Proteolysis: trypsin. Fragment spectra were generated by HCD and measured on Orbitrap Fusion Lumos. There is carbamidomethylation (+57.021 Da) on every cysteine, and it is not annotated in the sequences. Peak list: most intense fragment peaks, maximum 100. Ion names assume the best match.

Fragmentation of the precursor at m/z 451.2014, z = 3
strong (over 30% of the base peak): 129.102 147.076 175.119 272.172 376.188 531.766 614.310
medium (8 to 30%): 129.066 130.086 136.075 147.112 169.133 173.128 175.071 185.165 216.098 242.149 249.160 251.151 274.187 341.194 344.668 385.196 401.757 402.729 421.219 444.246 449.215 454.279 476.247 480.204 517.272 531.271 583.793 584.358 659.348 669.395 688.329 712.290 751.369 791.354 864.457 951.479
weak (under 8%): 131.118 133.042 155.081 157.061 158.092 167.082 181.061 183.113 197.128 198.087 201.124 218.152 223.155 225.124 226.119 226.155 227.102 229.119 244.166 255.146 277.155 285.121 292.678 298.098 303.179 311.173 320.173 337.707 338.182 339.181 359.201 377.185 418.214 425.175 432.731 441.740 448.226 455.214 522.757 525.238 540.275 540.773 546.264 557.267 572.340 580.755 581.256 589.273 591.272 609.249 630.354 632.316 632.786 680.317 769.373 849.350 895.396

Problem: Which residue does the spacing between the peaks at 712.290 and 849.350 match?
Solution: The gap is 137.060, which matches histidine (H), residue mass 137.059.

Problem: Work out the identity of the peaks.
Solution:
175.119: y1 +R
272.172: y2 +P
712.290: y5 +CLS(ph)
849.350: y6 +H
425.175: y6 2+
525.238: y8 2+ +SL
589.273: y9 2+ +Q
632.786: y10 2+ +S
175.071: b2 +SS
158.092: y1-NH3
255.146: y2-NH3
341.194: y3-H3PO4
454.279: y4-H3PO4
614.310: y5-H3PO4
751.369: y6-H3PO4
376.188: y6-H3PO4 2+
864.457: y7-H3PO4
432.731: y7-H3PO4 2+
951.479: y8-H3PO4
476.247: y8-H3PO4 2+
540.275: y9-H3PO4 2+
580.755: y9-NH3 2+
583.793: y10-H3PO4 2+
157.061: b2-H2O
285.121: b3-H2O
895.396: b8-H2O
147.076: a2
173.128: int(SL-CO)
183.113: int(SL-H2O)
198.087: int(SQ-H2O)
201.124: int(SL)
216.098: int(SQ)
223.155: int(LH-CO)
251.151: int(LH)
298.098: int(HC)
320.173: int(SLH-H2O)
338.182: int(SLH)
133.042: imm. C(cam)
581.256: y9-NH3 2+ iso1

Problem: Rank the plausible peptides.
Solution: SSQSLHCLS(ph)PR - 0.99

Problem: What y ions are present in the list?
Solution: y1, y2, y5, y6, y8, y9 and y10.

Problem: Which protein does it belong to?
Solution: Copine-6 (Cpne6, Q9Z140), residues 322 to 332.